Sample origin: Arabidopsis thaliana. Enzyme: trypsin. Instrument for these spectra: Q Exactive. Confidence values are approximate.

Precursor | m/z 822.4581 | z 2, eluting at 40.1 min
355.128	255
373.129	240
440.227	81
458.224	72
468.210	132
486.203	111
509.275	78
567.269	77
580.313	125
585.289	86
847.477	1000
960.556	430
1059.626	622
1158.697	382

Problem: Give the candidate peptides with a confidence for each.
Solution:
1. EENLVVLPGIAFSQK: 99%

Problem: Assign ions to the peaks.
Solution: 355.13: b3-H2O; 468.21: b4-H2O; 509.28: y4; 580.31: y5; 585.29: b5; 847.48: y8; 960.56: y9; 1059.63: y10; 1158.70: y11

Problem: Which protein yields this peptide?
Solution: Cystine lyase CORI3 (CORI3, Q9SUR6), residues 366 to 380; it is shared, with other genes numbering 1.

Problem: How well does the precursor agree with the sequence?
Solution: A theoretical m/z of 822.4538 puts the error at +5.2 ppm.